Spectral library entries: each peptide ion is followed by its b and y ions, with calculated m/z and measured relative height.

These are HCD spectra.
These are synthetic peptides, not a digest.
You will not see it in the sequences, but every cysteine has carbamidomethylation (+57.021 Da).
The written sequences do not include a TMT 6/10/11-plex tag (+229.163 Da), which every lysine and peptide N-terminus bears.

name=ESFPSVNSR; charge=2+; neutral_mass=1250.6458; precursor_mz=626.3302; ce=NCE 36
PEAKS
{"mz": 990.5094, "i": 20} (b7)
{"mz": 893.4476, "i": 81} (y8)
{"mz": 876.4664, "i": 31} (b6)
{"mz": 806.4155, "i": 23} (y7)
{"mz": 777.3980, "i": 73} (b5)
{"mz": 690.3660, "i": 7} (b4)
{"mz": 659.3471, "i": 64} (y6)
{"mz": 593.3132, "i": 100} (b3)
{"mz": 562.2944, "i": 7} (y5)
{"mz": 475.2623, "i": 5} (y4)
{"mz": 446.2448, "i": 48} (b2)
{"mz": 376.1939, "i": 7} (y3)
{"mz": 359.2128, "i": 36} (b1)
{"mz": 262.1510, "i": 11} (y2)
{"mz": 175.1190, "i": 36} (y1)

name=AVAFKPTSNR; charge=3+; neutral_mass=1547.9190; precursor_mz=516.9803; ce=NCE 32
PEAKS
{"mz": 1149.6577, "i": 5} (y8)
{"mz": 687.9109, "i": 47} (b9^2)
{"mz": 630.8895, "i": 15} (b8^2)
{"mz": 624.8668, "i": 25} (y9^2)
{"mz": 618.3813, "i": 7} (b4)
{"mz": 587.3734, "i": 13} (b7^2)
{"mz": 575.3325, "i": 22} (y8^2)
{"mz": 574.2944, "i": 25} (y5)
{"mz": 539.8140, "i": 10} (y7^2)
{"mz": 488.3232, "i": 91} (b5^2)
{"mz": 471.3128, "i": 14} (b3)
{"mz": 466.2798, "i": 4} (y6^2)
{"mz": 400.2757, "i": 9} (b2)
{"mz": 301.2073, "i": 13} (b1)
{"mz": 289.1619, "i": 3} (y2)
{"mz": 175.1190, "i": 100} (y1)

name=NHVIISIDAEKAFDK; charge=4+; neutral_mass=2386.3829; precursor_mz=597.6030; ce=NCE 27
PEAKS
{"mz": 904.5321, "i": 21} (y12^2)
{"mz": 893.5406, "i": 2} (b6)
{"mz": 875.5168, "i": 4} (b12^2)
{"mz": 847.9901, "i": 59} (y11^2)
{"mz": 806.5086, "i": 5} (b5)
{"mz": 791.4481, "i": 86} (y10^2)
{"mz": 747.9321, "i": 29} (y9^2)
{"mz": 709.4082, "i": 11} (y4)
{"mz": 693.4245, "i": 18} (b4)
{"mz": 691.3900, "i": 82} (y8^2)
{"mz": 671.3787, "i": 2} (b14^3)
{"mz": 661.3693, "i": 4} (b10^2)
{"mz": 638.3711, "i": 14} (y3)
{"mz": 633.8765, "i": 36} (y7^2)
{"mz": 596.8480, "i": 5} (b9^2)
{"mz": 584.0136, "i": 5} (b12^3)
{"mz": 580.3405, "i": 34} (b3)
{"mz": 565.6625, "i": 2} (y11^3)
{"mz": 561.3295, "i": 23} (b8^2)
{"mz": 560.3346, "i": 12} (b11^3)
{"mz": 533.8367, "i": 14} (y5^2)
{"mz": 527.9678, "i": 4} (y10^3)
{"mz": 503.8160, "i": 2} (b7^2)
{"mz": 491.3027, "i": 16} (y2)
{"mz": 481.2720, "i": 43} (b2)
{"mz": 447.2740, "i": 30} (b6^2)
{"mz": 403.7579, "i": 38} (b5^2)
{"mz": 376.2757, "i": 16} (y1)
{"mz": 347.2159, "i": 100} (b4^2)
{"mz": 290.6739, "i": 86} (b3^2)
{"mz": 241.1397, "i": 12} (b2^2)

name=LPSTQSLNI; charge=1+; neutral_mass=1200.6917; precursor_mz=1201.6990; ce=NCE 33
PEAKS
{"mz": 1070.6044, "i": 4} (b8)
{"mz": 956.5614, "i": 9} (b7)
{"mz": 859.4520, "i": 14} (y8)
{"mz": 843.4774, "i": 21} (b6)
{"mz": 756.4453, "i": 17} (b5)
{"mz": 628.3867, "i": 14} (b4)
{"mz": 574.3195, "i": 1} (y5)
{"mz": 527.3391, "i": 12} (b3)
{"mz": 440.3070, "i": 5} (b2)
{"mz": 343.2543, "i": 100} (b1)
{"mz": 246.1448, "i": 3} (y2)

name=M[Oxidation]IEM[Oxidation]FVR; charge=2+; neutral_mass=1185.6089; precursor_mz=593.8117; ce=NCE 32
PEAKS
{"mz": 1012.5045, "i": 8} (b6)
{"mz": 913.4361, "i": 14} (b5)
{"mz": 810.4178, "i": 10} (y6)
{"mz": 766.3677, "i": 16} (b4)
{"mz": 697.3338, "i": 4} (y5)
{"mz": 619.3323, "i": 20} (b3)
{"mz": 568.2912, "i": 12} (y4)
{"mz": 490.2897, "i": 10} (b2)
{"mz": 421.2558, "i": 8} (y3)
{"mz": 377.2056, "i": 12} (b1)
{"mz": 274.1874, "i": 6} (y2)
{"mz": 175.1190, "i": 100} (y1)

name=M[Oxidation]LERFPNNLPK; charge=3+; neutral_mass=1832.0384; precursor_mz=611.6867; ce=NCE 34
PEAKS
{"mz": 1058.6196, "i": 2} (y7)
{"mz": 911.5512, "i": 9} (y6)
{"mz": 814.4984, "i": 4} (y5)
{"mz": 728.9273, "i": 18} (y10^2)
{"mz": 700.4555, "i": 7} (y4)
{"mz": 680.8658, "i": 6} (b9^2)
{"mz": 672.3853, "i": 14} (y9^2)
{"mz": 624.3239, "i": 10} (b8^2)
{"mz": 619.3323, "i": 3} (b3)
{"mz": 607.8640, "i": 13} (y8^2)
{"mz": 586.4125, "i": 9} (y3)
{"mz": 529.8134, "i": 3} (y7^2)
{"mz": 490.2897, "i": 2} (b2)
{"mz": 473.3285, "i": 100} (y2)
{"mz": 461.7545, "i": 2} (b5^2)
{"mz": 456.2792, "i": 3} (y6^2)
{"mz": 388.2203, "i": 6} (b4^2)
{"mz": 376.2757, "i": 15} (y1)
{"mz": 237.1679, "i": 12} (y2^2)